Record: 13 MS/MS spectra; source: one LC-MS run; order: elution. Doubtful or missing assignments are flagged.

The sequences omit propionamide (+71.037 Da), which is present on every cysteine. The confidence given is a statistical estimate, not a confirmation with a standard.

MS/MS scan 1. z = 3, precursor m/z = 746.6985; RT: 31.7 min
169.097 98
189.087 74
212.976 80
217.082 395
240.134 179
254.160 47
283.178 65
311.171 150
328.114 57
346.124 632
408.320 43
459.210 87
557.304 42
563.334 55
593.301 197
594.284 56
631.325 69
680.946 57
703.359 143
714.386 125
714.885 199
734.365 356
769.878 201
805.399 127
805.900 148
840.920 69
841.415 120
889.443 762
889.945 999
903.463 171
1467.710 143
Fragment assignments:
| m/z | ion |
|---|---|
| 169.097 | int PA |
| 189.087 | a2 |
| 217.082 | b2 |
| 240.134 | int PAA |
| 311.171 | int PAAA |
| 328.114 | b3-H2O |
| 346.124 | b3 |
| 459.210 | b4 |
| 557.304 | y6 |
| 734.365 | y15^2 |
| 769.878 | y16^2 |
| 805.399 | y17^2 |
| 805.900 | y17^2 iso1 |
| 840.920 | y18^2 |
| 841.415 | y18^2 iso1 |
| 889.443 | y19^2 |
| 889.945 | y19^2 iso1 |
| 1467.710 | y15 |
Rank 1: TDELPAAAPADSAREPSPQAGGK with an M+2 precursor [fairly high]
Protein: Clustered mitochondria protein homolog (CLUH, E1BIA7); Position in protein: 5-27

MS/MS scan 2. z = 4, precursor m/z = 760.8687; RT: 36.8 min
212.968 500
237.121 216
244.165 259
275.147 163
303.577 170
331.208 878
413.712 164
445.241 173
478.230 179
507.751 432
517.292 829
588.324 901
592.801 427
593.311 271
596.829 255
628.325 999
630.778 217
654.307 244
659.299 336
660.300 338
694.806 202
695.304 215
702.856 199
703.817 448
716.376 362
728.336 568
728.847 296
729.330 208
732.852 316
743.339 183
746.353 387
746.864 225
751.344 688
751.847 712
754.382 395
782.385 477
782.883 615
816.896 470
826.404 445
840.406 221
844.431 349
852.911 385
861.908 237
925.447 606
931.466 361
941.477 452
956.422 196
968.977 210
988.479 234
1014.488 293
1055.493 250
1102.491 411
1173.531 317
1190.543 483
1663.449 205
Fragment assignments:
| m/z | ion |
|---|---|
| 331.208 | y3 |
| 445.241 | b5 |
| 517.292 | y4 |
| 588.324 | y5 |
| 654.307 | b7-NH3 |
| 716.376 | y6 |
| 732.852 | b14^2 |
| 782.385 | b15^2 |
| 782.883 | b15^2 iso1 |
| 816.896 | b16-H2O^2 |
| 844.431 | y7 |
| 852.911 | b17-NH3^2 |
| 925.447 | b18^2 |
| 931.466 | y8 |
| 968.977 | b19^2 |
| 988.479 | y9 |
| 1055.493 | y20-NH3^2 |
| 1173.531 | y11-NH3 |
| 1190.543 | y11 |
Rank 1: ASTGKPEELSVHNNVSAQSN(+0.98)GSQQAWGVR with an M+1 precursor [fairly high]
Protein: Band 4.1-like protein 5 (EPB41L5, Q58CU2); Position in protein: 384-412

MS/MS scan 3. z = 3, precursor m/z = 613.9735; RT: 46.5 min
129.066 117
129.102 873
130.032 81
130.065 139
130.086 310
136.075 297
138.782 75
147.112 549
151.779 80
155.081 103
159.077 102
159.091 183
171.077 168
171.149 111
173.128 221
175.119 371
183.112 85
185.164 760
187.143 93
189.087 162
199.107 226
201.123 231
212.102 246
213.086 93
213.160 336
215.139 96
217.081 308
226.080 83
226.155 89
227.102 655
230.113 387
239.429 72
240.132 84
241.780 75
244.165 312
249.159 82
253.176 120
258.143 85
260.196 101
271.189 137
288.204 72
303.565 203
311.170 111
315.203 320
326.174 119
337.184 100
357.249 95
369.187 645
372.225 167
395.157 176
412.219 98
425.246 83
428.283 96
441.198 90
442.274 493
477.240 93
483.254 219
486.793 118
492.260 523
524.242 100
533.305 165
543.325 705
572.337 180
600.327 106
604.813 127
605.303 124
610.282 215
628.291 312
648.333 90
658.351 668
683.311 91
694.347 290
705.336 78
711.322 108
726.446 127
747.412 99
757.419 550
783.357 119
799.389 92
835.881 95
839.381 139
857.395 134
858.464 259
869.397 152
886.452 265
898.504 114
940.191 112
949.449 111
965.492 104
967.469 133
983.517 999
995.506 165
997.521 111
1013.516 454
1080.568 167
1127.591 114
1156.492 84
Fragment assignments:
| m/z | ion |
|---|---|
| 175.119 | y1 |
| 189.087 | a2 |
| 212.102 | int GPG |
| 217.081 | b2 |
| 240.132 | int GVT-H2O |
| 258.143 | int GVT |
| 311.170 | int GPGV |
| 425.246 | y4-NH3 |
| 441.198 | int PEVD |
| 442.274 | y4 |
| 483.254 | y9-H2O^2 |
| 492.260 | y9^2 |
| 543.325 | y5 |
| 610.282 | b7-H2O |
| 628.291 | b7 |
| 658.351 | y6 |
| 711.322 | b8-H2O |
| 757.419 | y7 |
| 839.381 | b9-H2O |
| 857.395 | b9 |
| 886.452 | y8 |
| 965.492 | y9-H2O |
| 983.517 | y9 |
Rank 1: TDTGPGVTQPEVDTPLGR [high]
Protein: Carboxylic ester hydrolase (CES3, F1MI11); Position in protein: 28-45; Peptide ends: one end was not made by the enzyme

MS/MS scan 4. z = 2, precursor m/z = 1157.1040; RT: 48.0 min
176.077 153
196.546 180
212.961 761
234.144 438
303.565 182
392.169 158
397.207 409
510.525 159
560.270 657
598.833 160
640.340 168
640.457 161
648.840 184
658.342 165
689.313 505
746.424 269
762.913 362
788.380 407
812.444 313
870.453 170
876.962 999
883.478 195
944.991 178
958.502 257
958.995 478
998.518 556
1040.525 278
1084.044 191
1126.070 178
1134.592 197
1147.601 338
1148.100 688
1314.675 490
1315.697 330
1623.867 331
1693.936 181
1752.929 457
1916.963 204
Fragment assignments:
| m/z | ion |
|---|---|
| 234.144 | y2 |
| 397.207 | y3 |
| 560.270 | y4 |
| 648.840 | b11-H2O^2 |
| 689.313 | y5 |
| 746.424 | b6 |
| 762.913 | b13^2 |
| 788.380 | y6 |
| 812.444 | b14^2 |
| 876.962 | b15^2 |
| 883.478 | b7 |
| 958.502 | b16^2 |
| 998.518 | y8 |
| 1147.601 | precursor-H2O^2 |
| 1148.100 | precursor-H2O^2 iso1 |
| 1314.675 | b11 |
| 1623.867 | b14 |
| 1752.929 | b15 |
Rank 1: IRLEAYHTQTTPLVEYYSK with an M+1 precursor [fairly high]
Protein: Adenylate kinase 2, mitochondrial (AK2, P08166); Position in protein: 187-205

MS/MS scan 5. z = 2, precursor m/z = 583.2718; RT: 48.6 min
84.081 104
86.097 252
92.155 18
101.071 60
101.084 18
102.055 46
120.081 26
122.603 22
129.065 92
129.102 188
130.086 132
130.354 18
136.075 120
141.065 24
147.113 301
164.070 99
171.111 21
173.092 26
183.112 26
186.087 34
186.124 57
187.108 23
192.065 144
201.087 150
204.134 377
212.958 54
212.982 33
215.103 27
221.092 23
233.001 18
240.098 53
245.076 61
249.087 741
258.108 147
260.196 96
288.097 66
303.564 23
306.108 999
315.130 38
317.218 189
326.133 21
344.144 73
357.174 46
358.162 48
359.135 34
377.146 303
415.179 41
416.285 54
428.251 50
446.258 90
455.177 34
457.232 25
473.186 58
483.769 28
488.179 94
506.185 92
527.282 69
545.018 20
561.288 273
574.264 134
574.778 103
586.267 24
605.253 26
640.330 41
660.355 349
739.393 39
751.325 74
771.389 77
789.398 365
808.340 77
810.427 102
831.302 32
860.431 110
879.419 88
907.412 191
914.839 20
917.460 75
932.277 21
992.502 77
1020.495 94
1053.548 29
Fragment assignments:
| m/z | ion |
|---|---|
| 84.081 | immonium K-NH3 |
| 86.097 | immonium L/I |
| 101.071 | int GA-CO |
| 102.055 | immonium E |
| 129.065 | int GA |
| 129.102 | y1-H2O |
| 130.086 | y1-NH3 |
| 136.075 | immonium Y |
| 147.113 | y1 |
| 164.070 | a1 |
| 171.111 | int LG |
| 173.092 | int AE-CO |
| 186.087 | int GGA |
| 186.124 | y2-H2O |
| 187.108 | y2-NH3 |
| 192.065 | b1 |
| 201.087 | int AE |
| 204.134 | y2 |
| 215.103 | int VD |
| 221.092 | a2 |
| 240.098 | int GAE-H2O |
| 245.076 | int DE |
| 249.087 | b2 |
| 258.108 | int GAE |
| 288.097 | b3-H2O |
| 306.108 | b3 |
| 315.130 | int GGAE |
| 317.218 | y3 |
| 326.133 | int EVD-H2O |
| 344.144 | int EVD |
| 357.174 | int GAEV |
| 358.162 | int DEL |
| 359.135 | b4-H2O |
| 377.146 | b4 |
| 415.179 | int AEVD |
| 428.251 | y4-H2O |
| 446.258 | y4 |
| 457.232 | int VDEL |
| 473.186 | int EVDE |
| 488.179 | b5-H2O |
| 506.185 | b5 |
| 561.288 | y5 |
| 574.264 | precursor-H2O^2 |
| 605.253 | b6 |
| 660.355 | y6 |
| 771.389 | y7-H2O |
| 789.398 | y7 |
| 860.431 | y8 |
| 917.460 | y9 |
Rank 1: (+27.99)-YGGAEVDELGK [fairly high]
Protein: Phosphatidylethanolamine-binding protein 1 (PEBP1, P13696); Position in protein: 29-39

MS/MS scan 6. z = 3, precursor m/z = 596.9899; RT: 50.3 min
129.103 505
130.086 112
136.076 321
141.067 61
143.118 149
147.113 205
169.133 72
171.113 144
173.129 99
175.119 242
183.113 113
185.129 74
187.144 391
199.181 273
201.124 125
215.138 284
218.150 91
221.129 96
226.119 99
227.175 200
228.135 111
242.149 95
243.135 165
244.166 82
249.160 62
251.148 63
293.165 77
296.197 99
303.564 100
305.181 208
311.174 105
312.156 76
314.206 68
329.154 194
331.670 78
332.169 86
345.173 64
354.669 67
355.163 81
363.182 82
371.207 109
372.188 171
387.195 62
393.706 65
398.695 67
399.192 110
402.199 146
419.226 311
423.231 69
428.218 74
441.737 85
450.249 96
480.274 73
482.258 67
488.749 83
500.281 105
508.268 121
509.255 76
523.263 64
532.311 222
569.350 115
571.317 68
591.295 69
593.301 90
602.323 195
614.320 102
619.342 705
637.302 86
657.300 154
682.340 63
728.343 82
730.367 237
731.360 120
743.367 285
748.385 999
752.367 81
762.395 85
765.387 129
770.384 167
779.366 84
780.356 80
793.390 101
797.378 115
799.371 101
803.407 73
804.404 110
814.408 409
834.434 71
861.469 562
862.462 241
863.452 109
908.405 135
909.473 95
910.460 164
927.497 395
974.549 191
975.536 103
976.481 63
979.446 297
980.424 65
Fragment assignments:
| m/z | ion |
|---|---|
| 129.103 | y1-H2O |
| 130.086 | y1-NH3 |
| 147.113 | y1 |
| 185.129 | int AL |
| 199.181 | int LL-CO |
| 201.124 | y2-NH3 |
| 215.138 | int LE-CO |
| 218.150 | y2 |
| 227.175 | int LL |
| 228.135 | int LN |
| 243.135 | int LE |
| 305.181 | y3 |
| 363.182 | b7-H2O^2 |
| 372.188 | b7^2 |
| 387.195 | b4 |
| 399.192 | b8-NH3^2 |
| 402.199 | y4-NH3 |
| 419.226 | y4 |
| 428.218 | int LNEA |
| 500.281 | b5 |
| 532.311 | y5 |
| 602.323 | y6-NH3 |
| 614.320 | b6 |
| 619.342 | y6 |
| 730.367 | y7-H2O |
| 731.360 | y7-NH3 |
| 743.367 | b7 |
| 748.385 | y7 |
| 797.378 | b8-NH3 |
| 814.408 | b8 |
| 861.469 | y8 |
| 909.473 | b9-H2O |
| 910.460 | b9-NH3 |
| 927.497 | b9 |
| 974.549 | y9 |
Rank 1: GSNKLNEALLESINSAK with an M+1 precursor [high]
Protein: Aromatic-L-amino-acid decarboxylase (DDC, P27718); Position in protein: 415-431

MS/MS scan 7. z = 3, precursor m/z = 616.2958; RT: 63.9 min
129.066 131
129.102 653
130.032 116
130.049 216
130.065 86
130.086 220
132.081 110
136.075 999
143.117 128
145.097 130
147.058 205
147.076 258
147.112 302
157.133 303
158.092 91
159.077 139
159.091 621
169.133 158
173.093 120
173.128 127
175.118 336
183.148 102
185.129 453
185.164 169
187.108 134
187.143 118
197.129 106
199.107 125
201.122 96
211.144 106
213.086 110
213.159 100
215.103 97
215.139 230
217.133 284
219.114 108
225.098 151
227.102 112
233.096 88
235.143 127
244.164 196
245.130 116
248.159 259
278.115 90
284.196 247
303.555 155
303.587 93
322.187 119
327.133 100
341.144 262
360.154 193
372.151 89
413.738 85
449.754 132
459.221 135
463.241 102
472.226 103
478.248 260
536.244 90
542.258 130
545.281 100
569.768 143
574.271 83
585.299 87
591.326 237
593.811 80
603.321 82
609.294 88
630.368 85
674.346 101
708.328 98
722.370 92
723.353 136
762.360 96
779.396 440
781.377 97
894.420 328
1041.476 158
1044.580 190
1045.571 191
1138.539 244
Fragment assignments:
| m/z | ion |
|---|---|
| 129.102 | y1-H2O |
| 130.086 | y1-NH3 |
| 136.075 | immonium Y |
| 147.112 | y1 |
| 157.133 | a2 |
| 185.129 | b2 |
| 248.159 | y2 |
| 284.196 | b3 |
| 360.154 | int PFD |
| 478.248 | y4 |
| 569.768 | y10^2 |
| 591.326 | y5 |
| 708.328 | b6 |
| 722.370 | y6 |
| 762.360 | y7-NH3 |
| 779.396 | y7 |
| 894.420 | y8 |
| 1041.476 | y9 |
| 1138.539 | y10 |
Rank 1: IAVYSCPFDGMITETK with an M+1 precursor [high]

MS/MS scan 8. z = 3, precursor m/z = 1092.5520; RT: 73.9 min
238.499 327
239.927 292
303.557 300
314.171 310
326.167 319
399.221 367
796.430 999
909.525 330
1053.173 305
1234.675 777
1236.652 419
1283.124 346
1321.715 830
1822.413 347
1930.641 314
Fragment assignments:
| m/z | ion |
|---|---|
| 314.171 | int AEL |
| 326.167 | int PVE |
| 399.221 | b4 |
| 796.430 | y7 |
| 1234.675 | y11 |
| 1321.715 | y12 |
Rank 1: VVAELQAGM(+15.99)CFINNYNVSPVELPFGGYKK with an M+1 precursor [low]

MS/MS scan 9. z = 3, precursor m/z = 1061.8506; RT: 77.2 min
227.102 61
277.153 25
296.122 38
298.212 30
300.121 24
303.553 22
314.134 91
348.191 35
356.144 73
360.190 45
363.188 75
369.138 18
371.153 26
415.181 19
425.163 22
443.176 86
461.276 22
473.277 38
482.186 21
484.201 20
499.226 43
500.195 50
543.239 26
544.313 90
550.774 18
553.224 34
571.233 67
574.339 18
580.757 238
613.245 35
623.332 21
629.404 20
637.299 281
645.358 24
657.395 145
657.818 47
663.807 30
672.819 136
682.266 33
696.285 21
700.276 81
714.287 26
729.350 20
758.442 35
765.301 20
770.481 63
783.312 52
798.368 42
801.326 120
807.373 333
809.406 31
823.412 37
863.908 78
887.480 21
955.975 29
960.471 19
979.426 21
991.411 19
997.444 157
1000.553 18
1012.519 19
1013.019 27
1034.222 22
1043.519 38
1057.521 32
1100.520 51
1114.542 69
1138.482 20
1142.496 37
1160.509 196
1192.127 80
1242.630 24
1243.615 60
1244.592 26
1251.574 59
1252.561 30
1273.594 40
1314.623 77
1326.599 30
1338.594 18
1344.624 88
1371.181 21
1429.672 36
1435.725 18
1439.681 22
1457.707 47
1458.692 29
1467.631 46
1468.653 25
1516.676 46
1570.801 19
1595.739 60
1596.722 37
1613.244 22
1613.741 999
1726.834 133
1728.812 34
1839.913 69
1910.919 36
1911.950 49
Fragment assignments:
| m/z | ion |
|---|---|
| 227.102 | int PE |
| 277.153 | int YL |
| 296.122 | b3-H2O |
| 298.212 | int LAL |
| 314.134 | b3 |
| 348.191 | int YLA |
| 356.144 | int PEE |
| 360.190 | int PVY |
| 363.188 | y3 |
| 371.153 | int PSDA |
| 415.181 | a4 |
| 425.163 | b4-H2O |
| 443.176 | b4 |
| 461.276 | int YLAL |
| 473.277 | int PVYL |
| 482.186 | b5-H2O |
| 484.201 | int PEEGA |
| 500.195 | b5 |
| 543.239 | a6 |
| 544.313 | int PVYLA |
| 553.224 | b6-H2O |
| 571.233 | b6 |
| 613.245 | int PEEGAE |
| 623.332 | y5 |
| 657.395 | int PVYLAL |
| 657.818 | y12^2 |
| 682.266 | b7-H2O |
| 700.276 | b7 |
| 783.312 | b8-H2O |
| 798.368 | y15-H2O^2 |
| 801.326 | b8 |
| 807.373 | y15^2 |
| 823.412 | y7 |
| 863.908 | y16^2 |
| 955.975 | y18^2 |
| 960.471 | y8 |
| 979.426 | b10-H2O |
| 997.444 | b10 |
| 1012.519 | y19^2 |
| 1013.019 | y19^2 iso1 |
| 1057.521 | y9 |
| 1114.542 | y10 |
| 1142.496 | b11-H2O |
| 1160.509 | b11 |
| 1192.127 | y22^2 |
| 1242.630 | y23^2 |
| 1243.615 | y11 |
| 1273.594 | b12 |
| 1314.623 | y12 |
| 1326.599 | b13-H2O |
| 1344.624 | b13 |
| 1371.181 | y26^2 |
| 1429.672 | y13 |
| 1435.725 | y27^2 |
| 1439.681 | b14-H2O |
| 1457.707 | b14 |
| 1516.676 | y14 |
| 1570.801 | b15 |
| 1595.739 | y15-H2O |
| 1596.722 | y15-NH3 |
| 1613.741 | y15 |
| 1726.834 | y16 |
| 1839.913 | y17 |
| 1910.919 | y18 |
Rank 1: SPEEGAETPVYLALLPSDAEGPHGE(+14.02)FISEK [low]; else PSEEGAETPVYLALLPSDAEGPHGE(+14.02)FISEK [very low]; else SPEEGAETPVYLALLPSDAE(+14.02)GPHGEFISEK [very low]

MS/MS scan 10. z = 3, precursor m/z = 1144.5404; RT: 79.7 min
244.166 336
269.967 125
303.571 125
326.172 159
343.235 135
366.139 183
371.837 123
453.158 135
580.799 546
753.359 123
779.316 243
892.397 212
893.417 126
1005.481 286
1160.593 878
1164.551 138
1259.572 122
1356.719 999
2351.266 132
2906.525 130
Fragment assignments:
| m/z | ion |
|---|---|
| 244.166 | y2 |
| 326.172 | int VPE |
| 343.235 | y3 |
| 453.158 | b4 |
| 580.799 | y10^2 |
| 779.316 | b8 |
| 892.397 | b9 |
| 1005.481 | b10 |
| 1160.593 | y10 |
| 1356.719 | y12 |
Rank 1: YSSDPTGALIEDSM(+15.99)DDTFLPVPEYVNQSVPK with an M+1 precursor [fairly high]
Protein: Receptor protein-tyrosine kinase (EGFR, A0A3Q1MHB0); Position in protein: 1068-1098

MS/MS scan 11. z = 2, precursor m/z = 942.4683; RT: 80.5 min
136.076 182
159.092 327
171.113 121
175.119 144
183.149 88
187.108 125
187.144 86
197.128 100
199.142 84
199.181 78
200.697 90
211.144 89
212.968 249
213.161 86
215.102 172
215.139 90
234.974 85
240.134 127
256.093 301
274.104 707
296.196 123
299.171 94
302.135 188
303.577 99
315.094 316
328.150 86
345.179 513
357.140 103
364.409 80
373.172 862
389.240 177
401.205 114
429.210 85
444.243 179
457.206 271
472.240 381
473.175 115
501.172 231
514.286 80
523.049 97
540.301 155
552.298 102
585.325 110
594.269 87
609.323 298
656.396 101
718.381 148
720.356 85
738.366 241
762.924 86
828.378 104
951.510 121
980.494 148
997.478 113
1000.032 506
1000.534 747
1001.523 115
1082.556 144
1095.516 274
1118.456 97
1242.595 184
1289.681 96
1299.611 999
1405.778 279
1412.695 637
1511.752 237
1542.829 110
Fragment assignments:
| m/z | ion |
|---|---|
| 136.076 | immonium Y |
| 171.113 | int LG |
| 187.108 | int DV-CO |
| 199.142 | int VV |
| 213.161 | int VL |
| 215.102 | int DV |
| 256.093 | b3-H2O |
| 274.104 | b3 |
| 302.135 | int SDV |
| 345.179 | a4 |
| 373.172 | b4 |
| 389.240 | y3 |
| 401.205 | int SDVV |
| 444.243 | a5 |
| 472.240 | b5 |
| 552.298 | y4 |
| 585.325 | b6 |
| 609.323 | y5 |
| 720.356 | y6-H2O |
| 738.366 | y6 |
| 980.494 | y8 |
| 1095.516 | y9 |
| 1242.595 | y10 |
| 1299.611 | y11 |
| 1412.695 | y12 |
| 1511.752 | y13 |
Rank 1: ASDVVLGFDELEGYLQ(+0.98)K [high]
Protein: Galactose mutarotase (GALM, Q5EA79); Position in protein: 52-68

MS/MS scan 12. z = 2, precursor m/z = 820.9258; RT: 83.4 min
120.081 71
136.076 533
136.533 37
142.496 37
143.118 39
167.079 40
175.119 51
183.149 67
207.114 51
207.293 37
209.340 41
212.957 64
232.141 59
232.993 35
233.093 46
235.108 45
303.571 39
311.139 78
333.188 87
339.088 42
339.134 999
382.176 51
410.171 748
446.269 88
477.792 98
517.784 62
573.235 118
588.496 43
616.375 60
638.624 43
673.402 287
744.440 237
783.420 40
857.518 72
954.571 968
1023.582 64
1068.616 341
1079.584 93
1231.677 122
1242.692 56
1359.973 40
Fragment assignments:
| m/z | ion |
|---|---|
| 120.081 | immonium F |
| 136.076 | immonium Y |
| 175.119 | y1 |
| 207.114 | int YA-CO |
| 232.141 | y2 |
| 235.108 | int YA |
| 311.139 | a2 |
| 333.188 | y3 |
| 339.134 | b2 |
| 382.176 | a3 |
| 410.171 | b3 |
| 446.269 | y4 |
| 477.792 | y10^2 |
| 573.235 | b4 |
| 616.375 | y6 |
| 673.402 | y7 |
| 744.440 | y8 |
| 857.518 | y9 |
| 954.571 | y10 |
| 1068.616 | y11 |
| 1231.677 | y12 |
Rank 1: (+27.99)-FYAYNPLAGGLLTGR [fairly high]

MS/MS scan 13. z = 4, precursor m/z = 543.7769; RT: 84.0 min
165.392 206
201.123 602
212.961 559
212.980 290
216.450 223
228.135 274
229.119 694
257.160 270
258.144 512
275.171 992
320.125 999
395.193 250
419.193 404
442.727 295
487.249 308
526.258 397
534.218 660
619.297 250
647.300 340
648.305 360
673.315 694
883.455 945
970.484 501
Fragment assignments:
| m/z | ion |
|---|---|
| 201.123 | int DI-CO |
| 228.135 | int LN |
| 229.119 | int DI |
| 257.160 | y2-H2O |
| 258.144 | y2-NH3 |
| 275.171 | y2 |
| 320.125 | b3 |
| 419.193 | b4 |
| 487.249 | y4 |
| 526.258 | y5-H2O |
| 534.218 | b5 |
| 647.300 | b6 |
| 648.305 | b6 iso1 |
| 673.315 | y6 |
| 883.455 | y8 |
| 970.484 | y9 |
Rank 1: DGFVDIVEVLNSPLEGPDQK with an M+1 precursor [fairly high]
Protein: ACOT2 protein (ACOT2, A6QQA9); Position in protein: 330-349

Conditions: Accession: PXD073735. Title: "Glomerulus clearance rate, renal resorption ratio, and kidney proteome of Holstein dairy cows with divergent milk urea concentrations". Sample source (organism): Bos taurus. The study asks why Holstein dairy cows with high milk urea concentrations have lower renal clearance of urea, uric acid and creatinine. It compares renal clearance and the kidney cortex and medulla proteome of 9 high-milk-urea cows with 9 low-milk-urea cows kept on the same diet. Conditions of this sample: strain: German Holstein; material: kidney cortex and medulla; medium: total mixed ration, 15% crude protein. The peptides result from digestion with trypsin. Mass spectrometer: Q Exactive HF.